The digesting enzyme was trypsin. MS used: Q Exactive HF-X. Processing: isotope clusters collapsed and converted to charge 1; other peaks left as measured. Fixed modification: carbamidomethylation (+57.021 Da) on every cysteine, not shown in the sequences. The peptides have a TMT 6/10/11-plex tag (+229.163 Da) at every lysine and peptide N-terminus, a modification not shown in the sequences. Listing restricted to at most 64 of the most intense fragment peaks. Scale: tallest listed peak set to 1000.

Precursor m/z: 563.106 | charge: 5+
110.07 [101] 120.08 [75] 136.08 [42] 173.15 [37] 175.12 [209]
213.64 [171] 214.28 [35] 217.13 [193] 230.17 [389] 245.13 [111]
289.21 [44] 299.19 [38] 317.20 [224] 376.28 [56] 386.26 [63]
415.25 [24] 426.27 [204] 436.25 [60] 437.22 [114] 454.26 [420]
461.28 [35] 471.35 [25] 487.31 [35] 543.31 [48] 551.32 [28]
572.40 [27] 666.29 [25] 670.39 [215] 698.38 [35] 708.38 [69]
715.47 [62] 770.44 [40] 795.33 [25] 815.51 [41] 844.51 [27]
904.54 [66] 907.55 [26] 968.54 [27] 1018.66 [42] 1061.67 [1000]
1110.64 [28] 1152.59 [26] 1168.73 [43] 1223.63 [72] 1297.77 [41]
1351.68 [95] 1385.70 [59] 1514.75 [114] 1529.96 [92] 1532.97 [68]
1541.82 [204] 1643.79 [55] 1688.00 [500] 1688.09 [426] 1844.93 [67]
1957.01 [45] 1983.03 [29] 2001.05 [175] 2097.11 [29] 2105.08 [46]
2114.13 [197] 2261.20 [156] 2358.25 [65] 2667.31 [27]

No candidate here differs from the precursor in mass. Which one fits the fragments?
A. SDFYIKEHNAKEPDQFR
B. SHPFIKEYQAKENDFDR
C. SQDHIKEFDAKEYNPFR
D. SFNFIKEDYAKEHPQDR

Option B. Totals of matched b and y ions: 2 for A, 19 for B, 2 for C and 2 for D.

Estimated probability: 99%
Annotated peaks:
b(2): 454.26
tag ion: 230.17
b(1): 317.20
a(4): 670.39
y(1): 175.12
a(2): 426.27
y(13): 2114.13
y(12): 2001.05
y(14): 2261.20
y(10): 1514.75
y(3): 437.22
immonium H: 110.07
y(9): 1351.68
immonium F: 120.08
y(8): 1223.63
y(15): 2358.25
int(PFIK): 715.47
b(2)-H2O: 436.25
y(11): 1643.79
a(1): 289.21
b(6): 1168.73
immonium Y: 136.08
b(7): 1297.77
b(4): 698.38
y(13)-NH3: 2097.11
y(12)-H2O: 1983.03
b(3): 551.32
int(PFIKE): 844.51
y(7): 1152.59
y(6): 795.33
y(5): 666.29